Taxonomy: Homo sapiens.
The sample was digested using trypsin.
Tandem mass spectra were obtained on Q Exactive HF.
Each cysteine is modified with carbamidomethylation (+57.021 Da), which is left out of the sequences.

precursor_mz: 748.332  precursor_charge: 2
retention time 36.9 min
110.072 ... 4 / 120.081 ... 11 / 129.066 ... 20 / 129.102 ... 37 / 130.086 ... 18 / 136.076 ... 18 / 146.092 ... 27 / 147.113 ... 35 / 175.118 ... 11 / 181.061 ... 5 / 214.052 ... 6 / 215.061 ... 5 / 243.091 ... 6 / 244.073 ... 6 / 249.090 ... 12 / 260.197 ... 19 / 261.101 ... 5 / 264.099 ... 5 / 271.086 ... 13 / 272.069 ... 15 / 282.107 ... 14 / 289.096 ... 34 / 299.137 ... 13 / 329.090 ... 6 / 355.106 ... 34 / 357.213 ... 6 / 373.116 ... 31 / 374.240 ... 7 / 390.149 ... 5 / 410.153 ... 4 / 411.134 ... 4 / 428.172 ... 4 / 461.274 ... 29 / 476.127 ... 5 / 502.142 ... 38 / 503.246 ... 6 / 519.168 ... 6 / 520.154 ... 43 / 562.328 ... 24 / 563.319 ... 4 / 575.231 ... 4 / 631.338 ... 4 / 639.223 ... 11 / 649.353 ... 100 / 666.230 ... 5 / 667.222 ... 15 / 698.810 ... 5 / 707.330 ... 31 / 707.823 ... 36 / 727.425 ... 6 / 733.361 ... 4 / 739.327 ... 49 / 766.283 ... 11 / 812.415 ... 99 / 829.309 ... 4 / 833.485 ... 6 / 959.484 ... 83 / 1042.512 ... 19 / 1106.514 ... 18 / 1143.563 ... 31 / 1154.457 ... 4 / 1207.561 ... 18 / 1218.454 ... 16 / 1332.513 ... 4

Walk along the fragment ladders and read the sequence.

Neutral precursor mass: 1494.649 Da, from m/z 748.332 at charge 2+.

The y ladder begins at 19.018 (water plus a proton) and is read from the C-terminus:
y1 147.113: +128.095 = K
y2 260.197: +113.084 = L/I
y3 374.240: +114.043 = N
y4 461.274: +87.034 = S
y5 562.328: +101.054 = T
y6 649.353: +87.025 = S
y7 812.415: +163.062 = Y
y8 959.484: +147.069 = F
y9 1106.514: +147.030 = M(+15.99)
y10 1207.561: +101.047 = T
From the last y ion to the intact peptide (MH+): 288.10 = a gap consistent with C(+57.02) + Q

b ladder from the N-terminus, baseline proton = 1.007:
b2 289.096: +288.089 = a gap consistent with C(+57.02) + Q
b3 390.149: +101.053 = T

Reading, N- to C-terminus: <gap 288.089>TM[+15.9949]FYSTSNLK (unresolved stretches are given as masses). I and L are not distinguished.

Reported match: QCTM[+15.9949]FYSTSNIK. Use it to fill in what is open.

The gap of 288.089 is QC[+57.0215], calculated 288.089.
Peptide mass: 1494.648 Da (calculated).

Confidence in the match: almost certain
Peak labels:
| m/z | ion |
|---|---|
| 147.113 | y1 |
| 260.197 | y2 |
| 374.240 | y3 |
| 461.274 | y4 |
| 562.328 | y5 |
| 649.353 | y6 |
| 812.415 | y7 |
| 959.484 | y8 |
| 1106.514 | y9 |
| 1207.561 | y10 |
| 289.096 | b2 |
| 390.149 | b3 |
| 129.102 | y1-H2O |
| 130.086 | y1-NH3 |
| 357.213 | y3-NH3 |
| 631.338 | y6-H2O |
| 1143.563 | y10-CH4SO |
| 271.086 | b2-H2O |
| 272.069 | b2-NH3 |
| 373.116 | b3-NH3 |
| 519.168 | b4-H2O |
| 520.154 | b4-NH3 |
| 666.230 | b5-H2O |
| 667.222 | b5-NH3 |
| 829.309 | b6-H2O |
| 1218.454 | b10-H2O |
| 1332.513 | b11-NH3 |
| 261.101 | a2 |
| 739.327 | precursor-H2O++ |
| 249.090 | internal-TM[+15.9949] |
| 120.081 | Imm-F |
| 136.076 | Imm-Y |